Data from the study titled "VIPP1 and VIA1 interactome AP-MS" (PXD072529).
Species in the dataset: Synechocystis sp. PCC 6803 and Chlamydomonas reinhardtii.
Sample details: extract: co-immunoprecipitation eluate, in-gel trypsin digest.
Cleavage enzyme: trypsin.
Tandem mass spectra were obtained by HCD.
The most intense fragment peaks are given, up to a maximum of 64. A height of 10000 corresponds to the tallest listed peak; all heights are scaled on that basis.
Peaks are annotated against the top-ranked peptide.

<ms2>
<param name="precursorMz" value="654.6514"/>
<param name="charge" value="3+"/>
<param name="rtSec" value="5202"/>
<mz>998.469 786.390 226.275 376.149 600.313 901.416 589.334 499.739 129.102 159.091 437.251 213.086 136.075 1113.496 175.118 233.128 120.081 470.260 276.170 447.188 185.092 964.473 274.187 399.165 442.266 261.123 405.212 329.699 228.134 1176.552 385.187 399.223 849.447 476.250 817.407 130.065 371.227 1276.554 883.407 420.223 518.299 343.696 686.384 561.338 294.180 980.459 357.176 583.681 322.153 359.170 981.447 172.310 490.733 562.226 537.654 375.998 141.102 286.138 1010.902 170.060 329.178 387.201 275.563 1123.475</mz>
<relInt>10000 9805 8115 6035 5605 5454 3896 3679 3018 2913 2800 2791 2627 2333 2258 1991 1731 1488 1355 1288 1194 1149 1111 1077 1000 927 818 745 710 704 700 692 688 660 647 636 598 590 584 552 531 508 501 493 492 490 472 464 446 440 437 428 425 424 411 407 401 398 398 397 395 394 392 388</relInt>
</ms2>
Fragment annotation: y1 +R 175.118, y2 +V 274.187, y3 +Y 437.251, y4 +Y 600.313, y5 +W 786.390, y6 +D 901.416, y7 +P 998.469, y7^2 499.739, y8 +D 1113.496, y9 +Y 1276.554, b2 +FK 276.170, b3 +E 405.212, b4 +L 518.299, b5 +A 589.334, b6 +P 686.384, b6^2 343.696, b7 +Y 849.447, b8 +D 964.473, b10 +PD 1176.552, y3-NH3 420.223, y5-NH3^2 385.187, y6-H2O 883.407, y7-H2O 980.459, y7-NH3 981.447, y7-H2O^2 490.733, b3-H2O 387.201, a5 561.338, int(DP-CO) 185.092, int(DP) 213.086, int(PY-CO) 233.128, int(PY) 261.123, int(KEL) 371.227, int(PYD) 376.149, int(PDW) 399.165, int(KELA) 442.266, int(APYD) 447.188, int(PDWY) 562.226, immonium F 120.081, immonium Y 136.075, immonium W 159.091
Proposed sequence: FKELAPYDPDWYYVR [secure]
Formula: C96H128N20O25; Precursor mass error: -1.8 ppm; Intensity explained: 78%; Backbone bonds with an ion: 13 of 14; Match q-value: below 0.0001; Species: Chlamydomonas reinhardtii; Observed mass: 1960.932 Da; Residues the ladder does not order: F1-K2